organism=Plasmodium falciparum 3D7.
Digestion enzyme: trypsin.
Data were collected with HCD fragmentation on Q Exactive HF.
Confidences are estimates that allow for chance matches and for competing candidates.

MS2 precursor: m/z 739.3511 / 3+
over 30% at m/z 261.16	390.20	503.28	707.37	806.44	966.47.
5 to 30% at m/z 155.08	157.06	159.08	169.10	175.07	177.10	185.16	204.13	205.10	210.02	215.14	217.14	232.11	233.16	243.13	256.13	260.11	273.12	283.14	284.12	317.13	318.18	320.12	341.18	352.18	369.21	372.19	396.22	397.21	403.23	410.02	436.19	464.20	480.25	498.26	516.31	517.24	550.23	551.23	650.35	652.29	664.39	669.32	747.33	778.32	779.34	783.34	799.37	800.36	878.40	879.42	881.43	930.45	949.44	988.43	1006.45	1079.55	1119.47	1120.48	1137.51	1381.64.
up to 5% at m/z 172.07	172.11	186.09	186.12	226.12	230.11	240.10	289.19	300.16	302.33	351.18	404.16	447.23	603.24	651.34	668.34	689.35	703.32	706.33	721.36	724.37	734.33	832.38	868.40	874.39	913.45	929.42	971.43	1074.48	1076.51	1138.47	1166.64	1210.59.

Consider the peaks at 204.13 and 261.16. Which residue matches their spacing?
gap=57.03; residue=glycine (G); residue mass=57.02

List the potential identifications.
SSYPGQ(deam)ITGNMIC(cam)VGFLEGGK - 85%; or SSYPGQITGN(deam)MIC(cam)VGFLEGGK - 10%
Positional isomers that this scan does not fully resolve.

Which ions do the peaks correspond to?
{"y7": 707.37, "y9": 966.47, "y3": 261.16, "y4": 390.20, "y8": 806.44, "y5": 503.28, "PGQ(deam) internal": 284.12, "C(cam)V-28 internal": 232.11, "y10": 1079.55, "PGQ(deam)I internal": 397.21, "y4-18": 372.19, "b3-18": 320.12, "y6": 650.35, "C(cam)VG internal": 317.13, "TGN internal": 273.12, "b10": 1006.45, "IT internal": 215.14, "PGQ(deam)IT internal": 498.26, "Q(deam)I internal": 243.13, "y9-17": 949.44, "y2": 204.13, "C(cam)VGF internal": 464.20, "C(cam)V internal": 260.11, "b10-18": 988.43, "PG internal": 155.08, "GF-28 internal": 177.10, "GFL internal": 318.18, "GF internal": 205.10, "b2": 175.07, "b11-18 13C": 1120.48, "TG internal": 159.08, "b2-18": 157.06, "b11-18": 1119.47, "TGNM internal": 404.16, "GN internal": 172.07, "b6-18": 603.24, "y11": 1210.59, "GQ(deam)I internal": 300.16, "b7": 734.33, "y2-18": 186.12, "b9-18": 874.39}

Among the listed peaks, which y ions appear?
y2, y3, y4, y5, y6, y7, y8, y9, y10 and y11.